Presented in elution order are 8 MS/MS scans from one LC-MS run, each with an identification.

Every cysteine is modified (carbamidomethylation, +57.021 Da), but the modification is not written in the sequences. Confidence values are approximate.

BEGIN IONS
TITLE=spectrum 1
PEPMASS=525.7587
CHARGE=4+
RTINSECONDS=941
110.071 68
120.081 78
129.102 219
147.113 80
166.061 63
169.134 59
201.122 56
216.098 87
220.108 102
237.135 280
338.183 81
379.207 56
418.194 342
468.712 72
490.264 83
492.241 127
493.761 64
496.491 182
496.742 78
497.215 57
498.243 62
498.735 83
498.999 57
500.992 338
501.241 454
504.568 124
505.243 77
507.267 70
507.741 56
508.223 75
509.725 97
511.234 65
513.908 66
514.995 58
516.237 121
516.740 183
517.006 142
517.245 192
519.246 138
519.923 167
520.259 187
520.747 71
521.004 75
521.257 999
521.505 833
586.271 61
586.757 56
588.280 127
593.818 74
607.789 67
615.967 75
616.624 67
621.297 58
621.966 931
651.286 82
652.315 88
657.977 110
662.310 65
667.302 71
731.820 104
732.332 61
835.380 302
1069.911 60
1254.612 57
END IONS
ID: VHTGEKPHGCSLCGKAFSK
ID confidence: 0.90
Precursor neutral mass: 2099.006 Da
Marked peaks: 147.113 [y1] | 607.789 [y11++] | 588.280 [y16+++] | 621.966 [y17+++] | 500.992 [y18++++] | 237.135 [b2] | 338.183 [b3] | 652.315 [b12++] | 732.332 [b13++] | 129.102 [y1-H2O] | 521.257 [p-H2O++++] | 521.505 [p-NH3++++] | 201.122 [int SL] | 110.071 [immonium H] | 120.081 [immonium F] | 501.241 [y18++++ 13C]

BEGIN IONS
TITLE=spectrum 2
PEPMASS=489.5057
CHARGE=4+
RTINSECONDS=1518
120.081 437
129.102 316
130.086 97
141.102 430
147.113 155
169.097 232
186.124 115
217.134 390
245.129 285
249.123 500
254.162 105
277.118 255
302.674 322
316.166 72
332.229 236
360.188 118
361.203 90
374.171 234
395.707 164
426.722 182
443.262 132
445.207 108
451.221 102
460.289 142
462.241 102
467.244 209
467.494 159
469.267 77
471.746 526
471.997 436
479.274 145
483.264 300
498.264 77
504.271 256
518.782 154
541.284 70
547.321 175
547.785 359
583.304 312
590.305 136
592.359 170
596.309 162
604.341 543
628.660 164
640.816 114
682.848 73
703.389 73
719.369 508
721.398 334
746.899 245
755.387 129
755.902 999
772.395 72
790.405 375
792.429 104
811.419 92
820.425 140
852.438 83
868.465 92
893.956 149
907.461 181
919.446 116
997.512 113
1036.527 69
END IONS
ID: APFEPRPGALEADGSQGKK
ID confidence: 0.99
Precursor neutral mass: 1953.994 Da
Marked peaks: 147.113 [y1] | 332.229 [y3] | 460.289 [y4] | 547.321 [y5] | 604.341 [y6] | 302.674 [y6++] | 719.369 [y7] | 360.188 [y7++] | 790.405 [y8] | 395.707 [y8++] | 919.446 [y9] | 755.902 [y15++] | 504.271 [y15+++] | 820.425 [y16++] | 893.956 [y17++] | 596.309 [y17+++] | 628.660 [y18+++] | 471.746 [y18++++] | 169.097 [b2] | 316.166 [b3] | 445.207 [b4] | 852.438 [b8] | 426.722 [b8++] | 462.241 [b9++] | 518.782 [b10++] | 583.304 [b11++] | 129.102 [y1-H2O] | 130.086 [y1-NH3] | 443.262 [y4-NH3] | 772.395 [y8-H2O] | 451.221 [y9-H2O++] | 746.899 [y15-H2O++] | 811.419 [y16-H2O++] | 141.102 [a2] | 186.124 [int GK] | 217.134 [int PF-CO] | 245.129 [int PF] | 249.123 [int FE-CO] | 254.162 [int PR] | 277.118 [int FE] | 374.171 [int PFE] | 479.274 [int PRPGA] | 592.359 [int PRPGAL] | 120.081 [immonium F] | 471.997 [y18++++ 13C]

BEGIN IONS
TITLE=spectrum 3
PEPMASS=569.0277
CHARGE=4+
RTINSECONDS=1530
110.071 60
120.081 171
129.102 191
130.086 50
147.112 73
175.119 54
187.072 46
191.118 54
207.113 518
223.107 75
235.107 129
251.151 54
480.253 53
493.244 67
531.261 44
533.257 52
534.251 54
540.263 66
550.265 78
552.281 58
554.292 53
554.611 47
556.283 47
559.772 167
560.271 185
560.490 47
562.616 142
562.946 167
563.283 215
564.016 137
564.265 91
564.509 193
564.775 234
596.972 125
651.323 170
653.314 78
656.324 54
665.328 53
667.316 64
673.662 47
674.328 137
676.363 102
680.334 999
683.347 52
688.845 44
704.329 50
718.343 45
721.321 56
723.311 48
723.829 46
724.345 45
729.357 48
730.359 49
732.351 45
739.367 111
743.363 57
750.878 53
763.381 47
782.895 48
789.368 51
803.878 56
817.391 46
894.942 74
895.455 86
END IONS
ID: SFSYSSHLNIHCRIHTGEK
ID confidence: 0.90
Precursor neutral mass: 2272.082 Da
Marked peaks: 147.112 [y1] | 894.942 [y15++] | 596.972 [y15+++] | 651.323 [y16+++] | 680.334 [y17+++] | 729.357 [y18+++] | 235.107 [b2] | 129.102 [y1-H2O] | 130.086 [y1-NH3] | 560.271 [y9-H2O++] | 674.328 [y11-NH3++] | 559.772 [b10-H2O++] | 207.113 [a2] | 564.775 [p-NH3++++] | 187.072 [int GE] | 251.151 [int HL] | 110.071 [immonium H] | 120.081 [immonium F]

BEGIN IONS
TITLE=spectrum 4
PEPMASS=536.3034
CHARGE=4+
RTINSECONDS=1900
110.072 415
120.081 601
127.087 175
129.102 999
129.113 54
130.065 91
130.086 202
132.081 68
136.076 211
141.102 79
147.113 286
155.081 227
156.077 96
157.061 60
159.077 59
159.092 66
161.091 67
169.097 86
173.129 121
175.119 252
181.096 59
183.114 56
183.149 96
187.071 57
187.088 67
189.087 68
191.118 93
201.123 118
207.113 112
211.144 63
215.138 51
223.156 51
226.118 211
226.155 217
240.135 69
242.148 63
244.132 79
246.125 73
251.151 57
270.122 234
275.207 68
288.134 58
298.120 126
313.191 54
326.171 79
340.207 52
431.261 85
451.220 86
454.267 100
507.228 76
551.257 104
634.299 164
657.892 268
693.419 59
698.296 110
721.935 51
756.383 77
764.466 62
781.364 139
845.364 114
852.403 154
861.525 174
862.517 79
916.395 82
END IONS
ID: EWVTSPKPLDKPAATVFKK
ID confidence: 0.90
Precursor neutral mass: 2141.184 Da
Marked peaks: 147.113 [y1] | 275.207 [y2] | 693.419 [y6] | 764.466 [y7] | 861.525 [y8] | 431.261 [y8++] | 657.892 [y12++] | 721.935 [y13++] | 129.102 [y1-H2O] | 130.086 [y1-NH3] | 298.120 [b2-H2O] | 288.134 [a2] | 240.135 [int PAA] | 326.171 [int PLD] | 454.267 [int KPLD] | 120.081 [immonium F] | 159.092 [immonium W]

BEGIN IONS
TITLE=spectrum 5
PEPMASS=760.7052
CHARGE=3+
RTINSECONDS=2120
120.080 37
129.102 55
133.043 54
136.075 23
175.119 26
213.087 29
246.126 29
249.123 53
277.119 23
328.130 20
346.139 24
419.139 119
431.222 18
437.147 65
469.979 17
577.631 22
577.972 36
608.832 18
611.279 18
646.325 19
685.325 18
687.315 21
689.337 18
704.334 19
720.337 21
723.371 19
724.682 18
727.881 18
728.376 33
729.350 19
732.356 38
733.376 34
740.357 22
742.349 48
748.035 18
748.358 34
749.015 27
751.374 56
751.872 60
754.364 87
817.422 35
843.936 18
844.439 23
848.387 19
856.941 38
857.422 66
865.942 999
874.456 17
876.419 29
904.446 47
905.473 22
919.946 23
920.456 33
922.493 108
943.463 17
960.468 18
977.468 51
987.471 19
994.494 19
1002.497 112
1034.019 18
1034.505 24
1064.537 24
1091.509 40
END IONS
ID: EFCIPTSSNIEQQNSTRIR
ID confidence: 0.90
Precursor neutral mass: 2279.094 Da
Marked peaks: 175.119 [y1] | 723.371 [y12++] | 817.422 [y14++] | 865.942 [y15++] | 922.493 [y16++] | 1002.497 [y17++] | 277.119 [b2] | 437.147 [b3] | 856.941 [y15-H2O++] | 857.422 [y15-NH3++] | 419.139 [b3-H2O] | 249.123 [a2] | 120.080 [immonium F] | 133.043 [immonium C(cam)]

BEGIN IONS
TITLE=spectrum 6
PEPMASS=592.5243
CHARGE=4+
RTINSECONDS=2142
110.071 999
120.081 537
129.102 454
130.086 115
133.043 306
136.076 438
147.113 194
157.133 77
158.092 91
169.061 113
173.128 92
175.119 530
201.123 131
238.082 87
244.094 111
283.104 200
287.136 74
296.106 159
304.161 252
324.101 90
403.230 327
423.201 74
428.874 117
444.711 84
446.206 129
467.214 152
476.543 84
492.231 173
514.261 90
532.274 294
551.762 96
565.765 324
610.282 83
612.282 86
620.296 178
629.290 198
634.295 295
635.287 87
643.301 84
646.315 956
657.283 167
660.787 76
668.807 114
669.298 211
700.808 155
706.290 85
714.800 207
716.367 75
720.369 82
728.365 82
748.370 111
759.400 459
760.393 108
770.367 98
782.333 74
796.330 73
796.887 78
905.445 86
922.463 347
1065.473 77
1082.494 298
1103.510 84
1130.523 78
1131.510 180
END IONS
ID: QGNEESRSLFHCYINEVER
ID confidence: 0.99
Precursor neutral mass: 2366.068 Da
Marked peaks: 175.119 [y1] | 304.161 [y2] | 403.230 [y3] | 532.274 [y4] | 646.315 [y5] | 759.400 [y6] | 922.463 [y7] | 1082.494 [y8] | 610.282 [y9++] | 905.445 [y14++] | 643.301 [b11++] | 287.136 [y2-NH3] | 514.261 [y4-H2O] | 629.290 [y5-NH3] | 1065.473 [y8-NH3] | 169.061 [b2-NH3] | 283.104 [b3-NH3] | 492.231 [b9-H2O++] | 1130.523 [b10-H2O] | 1131.510 [b10-NH3] | 565.765 [b10-H2O++] | 634.295 [b11-H2O++] | 714.800 [b12-NH3++] | 796.330 [b13-NH3++] | 158.092 [a2] | 173.128 [int SL-CO] | 201.123 [int SL] | 244.094 [int NE] | 296.106 [int CY-CO] | 324.101 [int CY] | 110.071 [immonium H] | 120.081 [immonium F] | 133.043 [immonium C(cam)] | 136.076 [immonium Y]

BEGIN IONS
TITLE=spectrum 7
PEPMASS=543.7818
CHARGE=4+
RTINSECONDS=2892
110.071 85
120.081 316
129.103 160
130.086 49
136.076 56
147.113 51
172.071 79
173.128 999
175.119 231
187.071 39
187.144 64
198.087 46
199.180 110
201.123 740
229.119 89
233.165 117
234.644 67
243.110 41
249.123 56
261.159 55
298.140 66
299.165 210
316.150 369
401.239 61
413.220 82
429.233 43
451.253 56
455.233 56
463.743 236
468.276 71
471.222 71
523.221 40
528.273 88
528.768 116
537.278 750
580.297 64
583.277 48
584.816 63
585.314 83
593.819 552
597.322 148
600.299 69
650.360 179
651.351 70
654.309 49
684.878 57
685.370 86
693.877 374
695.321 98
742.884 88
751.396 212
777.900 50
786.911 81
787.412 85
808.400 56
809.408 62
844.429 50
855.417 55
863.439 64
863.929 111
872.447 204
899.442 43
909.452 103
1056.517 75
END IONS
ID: SLDIGNADSLLFTLDEHRR
ID confidence: 0.99
Precursor neutral mass: 2171.098 Da
Marked peaks: 175.119 [y1] | 468.276 [y3] | 234.644 [y3++] | 597.322 [y4] | 299.165 [y4++] | 413.220 [y6++] | 463.743 [y7++] | 537.278 [y8++] | 593.819 [y9++] | 650.360 [y10++] | 693.877 [y11++] | 751.396 [y12++] | 786.911 [y13++] | 872.447 [y15++] | 201.123 [b2] | 316.150 [b3] | 429.233 [b4] | 600.299 [b6] | 451.253 [y3-NH3] | 580.297 [y4-NH3] | 695.321 [y5-NH3] | 808.400 [y6-NH3] | 909.452 [y7-NH3] | 455.233 [y7-NH3++] | 1056.517 [y8-NH3] | 528.273 [y8-H2O++] | 528.768 [y8-NH3++] | 584.816 [y9-H2O++] | 684.878 [y11-H2O++] | 685.370 [y11-NH3++] | 742.884 [y12-NH3++] | 777.900 [y13-H2O++] | 863.439 [y15-H2O++] | 863.929 [y15-NH3++] | 298.140 [b3-H2O] | 583.277 [b6-NH3] | 654.309 [b7-NH3] | 173.128 [a2] | 401.239 [a4] | 172.071 [int GN] | 187.071 [int AD] | 229.119 [int LD] | 233.165 [int LF-CO] | 243.110 [int GNA] | 249.123 [int FT] | 261.159 [int LF] | 110.071 [immonium H] | 120.081 [immonium F] | 585.314 [y9-H2O++ 13C] | 787.412 [y13++ 13C]

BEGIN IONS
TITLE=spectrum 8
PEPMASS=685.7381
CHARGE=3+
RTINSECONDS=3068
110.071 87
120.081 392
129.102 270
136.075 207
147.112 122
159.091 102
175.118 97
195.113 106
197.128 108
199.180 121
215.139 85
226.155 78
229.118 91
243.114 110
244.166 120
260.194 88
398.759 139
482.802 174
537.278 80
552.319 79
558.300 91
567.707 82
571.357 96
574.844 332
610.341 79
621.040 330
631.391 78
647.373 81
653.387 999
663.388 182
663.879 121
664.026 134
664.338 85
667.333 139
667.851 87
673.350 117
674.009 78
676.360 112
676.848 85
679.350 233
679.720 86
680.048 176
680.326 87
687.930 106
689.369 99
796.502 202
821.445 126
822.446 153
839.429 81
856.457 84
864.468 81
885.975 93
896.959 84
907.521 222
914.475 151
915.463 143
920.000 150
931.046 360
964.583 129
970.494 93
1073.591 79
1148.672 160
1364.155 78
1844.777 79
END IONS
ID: PPPFLELLPSPAPKPVTVR
ID confidence: 0.99
Precursor neutral mass: 2054.192 Da
Marked peaks: 175.118 [y1] | 571.357 [y5] | 796.502 [y7] | 398.759 [y7++] | 964.583 [y9] | 482.802 [y9++] | 1148.672 [y11] | 574.844 [y11++] | 631.391 [y12++] | 687.930 [y13++] | 931.046 [y17++] | 621.040 [y17+++] | 653.387 [y18+++] | 195.113 [b2] | 552.319 [b5] | 907.521 [b8] | 1073.591 [b10-H2O] | 120.081 [immonium F]

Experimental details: Conditions of this sample: run type: standard. Acquired with HCD fragmentation. The sample consists of synthetic peptides.